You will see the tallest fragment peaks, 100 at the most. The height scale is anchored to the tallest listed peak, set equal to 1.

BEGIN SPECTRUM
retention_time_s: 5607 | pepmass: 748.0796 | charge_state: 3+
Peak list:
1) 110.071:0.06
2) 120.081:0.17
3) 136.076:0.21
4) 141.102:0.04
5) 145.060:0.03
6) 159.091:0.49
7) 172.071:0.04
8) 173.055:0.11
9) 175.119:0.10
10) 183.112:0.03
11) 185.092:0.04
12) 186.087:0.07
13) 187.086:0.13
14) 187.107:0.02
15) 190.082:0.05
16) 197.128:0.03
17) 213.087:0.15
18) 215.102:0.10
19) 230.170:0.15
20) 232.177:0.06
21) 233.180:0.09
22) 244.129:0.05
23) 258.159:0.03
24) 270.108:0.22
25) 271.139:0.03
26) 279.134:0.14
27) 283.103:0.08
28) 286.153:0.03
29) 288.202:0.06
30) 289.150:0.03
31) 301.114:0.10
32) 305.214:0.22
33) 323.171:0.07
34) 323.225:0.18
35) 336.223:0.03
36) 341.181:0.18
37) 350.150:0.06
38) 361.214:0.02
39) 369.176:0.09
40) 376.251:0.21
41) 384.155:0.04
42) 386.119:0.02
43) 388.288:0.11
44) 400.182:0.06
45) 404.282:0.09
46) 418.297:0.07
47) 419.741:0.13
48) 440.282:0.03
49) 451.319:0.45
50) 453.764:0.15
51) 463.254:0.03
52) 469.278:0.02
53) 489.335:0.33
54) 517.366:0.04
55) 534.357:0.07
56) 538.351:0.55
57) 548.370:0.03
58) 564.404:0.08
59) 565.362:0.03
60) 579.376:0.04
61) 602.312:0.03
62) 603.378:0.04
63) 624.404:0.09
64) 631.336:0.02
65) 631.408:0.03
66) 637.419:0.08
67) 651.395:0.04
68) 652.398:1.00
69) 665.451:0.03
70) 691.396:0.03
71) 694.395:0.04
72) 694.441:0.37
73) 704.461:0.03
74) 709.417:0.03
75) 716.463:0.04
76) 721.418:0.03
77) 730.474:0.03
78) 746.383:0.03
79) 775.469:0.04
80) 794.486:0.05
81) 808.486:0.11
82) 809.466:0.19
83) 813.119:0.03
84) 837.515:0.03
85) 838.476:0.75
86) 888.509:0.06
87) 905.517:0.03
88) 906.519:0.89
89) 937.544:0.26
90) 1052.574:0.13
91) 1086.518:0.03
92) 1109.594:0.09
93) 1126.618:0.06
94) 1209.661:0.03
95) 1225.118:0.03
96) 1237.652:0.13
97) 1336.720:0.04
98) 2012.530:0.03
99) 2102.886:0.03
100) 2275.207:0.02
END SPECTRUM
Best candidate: (tmtpro)-ALYWVN(deam)GQVPDGVSK(tmtpro)
P(correct): 99%
Modifications: a TMTpro tag on the N-terminus, deamidation on N6 and a TMTpro tag on K15 | Molecular formula: C91[13C]14H162N20[15N]4O29 | Theoretical neutral mass: 2241.2291 Da | Mass error: -5.4 ppm | Intensity explained: 69% | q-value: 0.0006 | From protein: Apolipoprotein B-100 (APOB, P04114) | Residues: 718-732 | Taxon: Homo sapiens | Neutral mass: 2241.217 Da
Fragment matches:
136.076 → immonium Y
145.060 → internal N(deam)G-CO
159.091 → immonium W
173.055 → internal N(deam)G
185.092 → internal PD-CO
186.087 → internal GQ
187.107 → internal VS
197.128 → internal VP
213.087 → internal PD
215.102 → internal VN(deam)
244.129 → internal GVS
258.159 → internal WV-CO
270.108 → internal PDG
286.153 → internal WV
301.114 → internal N(deam)GQ
305.214 → intact tag
350.150 → internal YW
369.176 → internal VPDG
376.251 → b(1)
400.182 → internal VN(deam)GQ
451.319 → y(1)
453.764 → y(6)++
489.335 → b(2)
538.351 → y(2)
624.404 → a(3)
637.419 → y(3)
652.398 → b(3)
694.441 → y(4)
809.466 → y(5)
838.476 → b(4)
888.509 → y(6)-H2O
906.519 → y(6)
937.544 → b(5)
1052.574 → b(6)
1109.594 → b(7)
1209.661 → a(8)
1237.652 → b(8)
1336.720 → b(9)

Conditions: Organism(s): Homo sapiens. Digest: trypsin. MS/MS on Orbitrap Exploris 480, fragmentation by HCD.